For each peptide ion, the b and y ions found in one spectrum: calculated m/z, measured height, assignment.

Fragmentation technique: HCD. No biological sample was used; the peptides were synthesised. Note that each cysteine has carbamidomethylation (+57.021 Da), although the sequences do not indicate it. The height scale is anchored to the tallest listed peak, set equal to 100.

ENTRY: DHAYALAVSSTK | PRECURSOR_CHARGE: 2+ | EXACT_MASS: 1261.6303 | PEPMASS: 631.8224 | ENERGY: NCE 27
peak_mz  abundance %  assignment
147.113  3  y1
248.160  6  y2
253.093  100  b2
324.130  54  b3
335.193  6  y3
421.214  1  b8^2+
422.225  13  y4
487.194  11  b4
521.293  6  y5
558.231  9  b5
574.309  20  y11^2+
592.330  10  y6
671.315  6  b6
705.414  9  y7
742.352  5  b7
776.451  15  y8
841.420  2  b8
939.515  25  y9
1010.552  31  y10
END

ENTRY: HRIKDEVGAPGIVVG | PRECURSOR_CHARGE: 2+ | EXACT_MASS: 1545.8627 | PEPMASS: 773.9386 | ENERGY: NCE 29
peak_mz  abundance %  assignment
175.108  5  y2
274.176  5  y3
294.167  6  b2
407.251  2  b3
503.775  11  b9^2+
535.346  1  b4
541.334  25  y6
552.301  7  b10^2+
580.812  29  b11^2+
612.372  2  y7
627.359  2  y13^2+
637.354  93  b12^2+
650.373  9  b5
669.393  2  y8
686.888  100  b13^2+
736.423  37  b14^2+
779.416  6  b6
878.484  10  b7
935.506  4  b8
1006.543  52  b9
1160.617  5  b11
1273.701  11  b12
1372.770  5  b13
END

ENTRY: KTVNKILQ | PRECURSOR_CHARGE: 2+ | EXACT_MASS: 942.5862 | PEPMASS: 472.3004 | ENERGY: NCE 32
peak_mz  abundance %  assignment
147.076  100  y1
230.150  5  b2
260.160  26  y2
329.218  2  b3
342.724  3  b6^2+
399.266  3  b7^2+
443.261  12  b4
501.340  7  y4
571.356  10  b5
615.382  14  y5
684.440  16  b6
714.451  20  y6
815.499  24  y7
END

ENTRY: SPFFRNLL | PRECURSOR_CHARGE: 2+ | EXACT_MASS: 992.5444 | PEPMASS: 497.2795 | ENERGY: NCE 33
peak_mz  abundance %  assignment
132.102  17  y1
185.092  20  b2
245.186  6  y2
332.160  4  b3
375.190  4  b6^2+
431.732  2  b7^2+
453.763  26  y7^2+
515.330  12  y4
662.398  59  y5
749.373  14  b6
809.467  100  y6
862.457  5  b7
906.520  9  y7
END

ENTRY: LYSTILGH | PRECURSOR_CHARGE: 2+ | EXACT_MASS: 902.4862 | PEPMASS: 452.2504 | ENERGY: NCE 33
peak_mz  abundance %  assignment
156.077  100  y1
213.098  67  y2
277.155  13  b2
326.182  37  y3
439.266  11  y4
540.314  8  y5
627.346  32  y6
790.409  7  y7
END

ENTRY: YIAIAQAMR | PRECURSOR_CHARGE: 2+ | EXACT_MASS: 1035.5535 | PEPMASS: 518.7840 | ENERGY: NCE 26
peak_mz  abundance %  assignment
175.119  1  y1
277.155  32  b2
306.159  2  y2
348.192  21  b3
377.197  3  y3
380.710  1  y7^2+
437.252  1  y8^2+
461.276  3  b4
505.255  8  y4
576.292  34  y5
689.376  20  y6
760.413  100  y7
873.497  3  y8
END

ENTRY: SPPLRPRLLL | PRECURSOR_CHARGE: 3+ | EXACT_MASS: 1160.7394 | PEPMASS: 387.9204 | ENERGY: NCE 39
peak_mz  abundance %  assignment
132.102  10  y1
185.092  9  b2
245.186  4  y2
384.266  9  y6^2+
440.808  6  y7^2+
489.335  100  y8^2+
514.371  3  y4
537.861  10  y9^2+
611.424  39  y5
END

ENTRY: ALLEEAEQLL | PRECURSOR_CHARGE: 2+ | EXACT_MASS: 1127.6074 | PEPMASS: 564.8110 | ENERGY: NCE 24
peak_mz  abundance %  assignment
132.102  55  y1
185.128  15  b2
245.186  41  y2
298.213  12  b3
373.245  8  y3
427.255  12  b4
502.287  4  y4
556.298  19  b5
573.324  5  y5
627.335  15  b6
702.367  3  y6
756.377  29  b7
831.409  6  y7
884.436  100  b8
944.494  7  y8
997.520  41  b9
END

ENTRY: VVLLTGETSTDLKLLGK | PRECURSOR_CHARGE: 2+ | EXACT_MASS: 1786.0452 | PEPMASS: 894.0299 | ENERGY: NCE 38
peak_mz  abundance %  assignment
147.113  4  y1
199.144  100  b2
204.134  17  y2
312.228  48  b3
317.218  12  y3
425.312  4  b4
430.302  12  y4
558.397  14  y5
583.381  2  b6
631.354  2  y12^2+
671.481  13  y6
681.877  2  y13^2+
786.508  4  y7
887.556  5  y8
974.588  7  y9
1075.636  8  y10
1261.700  7  y12
1362.747  9  y13
1475.832  2  y14
END

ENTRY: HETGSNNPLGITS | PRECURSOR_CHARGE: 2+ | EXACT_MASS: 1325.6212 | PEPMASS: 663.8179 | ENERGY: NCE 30
peak_mz  abundance %  assignment
106.050  2  y1
207.098  78  y2
267.109  11  b2
320.182  4  y3
370.652  33  b7^2+
377.203  3  y4
419.178  59  b8^2+
425.178  3  b4
475.720  24  b9^2+
504.231  52  b10^2+
560.773  4  b11^2+
587.340  12  y6
611.297  16  b12^2+
626.253  7  b6
740.296  87  b7
837.349  3  b8
950.433  31  b9
1007.454  100  b10
1120.538  39  b11
END

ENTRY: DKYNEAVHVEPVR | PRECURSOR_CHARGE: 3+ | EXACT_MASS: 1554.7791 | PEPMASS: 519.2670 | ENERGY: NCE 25
peak_mz  abundance %  assignment
175.119  4  y1
244.129  14  b2
368.709  19  y6^2+
371.240  9  y3
407.193  5  b3
418.243  2  y7^2+
453.761  7  y8^2+
479.225  20  b8^2+
500.283  15  y4
518.283  7  y9^2+
528.759  6  b9^2+
575.304  29  y10^2+
593.280  5  b10^2+
599.351  19  y5
650.278  2  b5
656.836  100  y11^2+
691.341  1  b12^2+
721.315  2  b6
736.410  9  y6
820.384  6  b7
835.478  2  y7
END

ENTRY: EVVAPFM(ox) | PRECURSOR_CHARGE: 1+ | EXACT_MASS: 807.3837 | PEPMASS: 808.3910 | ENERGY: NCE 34
peak_mz  abundance %  assignment
166.053  11  y1
229.118  8  b2
313.122  18  y2
328.187  9  b3
399.224  3  b4
410.174  100  y3
481.212  27  y4
580.280  1  y5
END

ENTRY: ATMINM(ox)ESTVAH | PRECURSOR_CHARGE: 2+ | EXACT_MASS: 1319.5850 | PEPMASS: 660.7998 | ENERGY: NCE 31
peak_mz  abundance %  assignment
156.077  100  y1
173.092  8  b2
227.114  20  y2
304.133  6  b3
326.182  7  y3
417.217  2  b4
427.230  5  y4
452.695  5  y8^2+
509.237  3  y9^2+
514.262  13  y5
574.757  5  y10^2+
625.281  6  y11^2+
643.305  16  y6
678.295  2  b6
790.340  7  y7
904.383  18  y8
1017.467  6  y9
1148.507  5  y10
END

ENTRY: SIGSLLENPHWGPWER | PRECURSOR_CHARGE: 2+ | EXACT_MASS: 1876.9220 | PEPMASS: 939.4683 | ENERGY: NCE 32
peak_mz  abundance %  assignment
175.119  14  y1
201.123  16  b2
258.145  16  b3
304.162  4  y2
345.177  14  b4
458.261  9  b5
490.241  2  y3
532.757  9  y8^2+
571.345  3  b6
587.294  18  y4
589.778  3  y9^2+
644.315  62  y5
654.299  5  y10^2+
700.388  4  b7
710.841  9  y11^2+
767.383  7  y12^2+
810.900  5  y13^2+
814.430  3  b8
830.394  52  y6
839.410  16  y14^2+
895.952  1  y15^2+
967.453  18  y7
1048.542  8  b10
1064.506  100  y8
1178.549  42  y9
1234.621  5  b11
1307.592  40  y10
1420.676  27  y11
1533.760  5  y12
1620.792  2  y13
1677.813  9  y14
END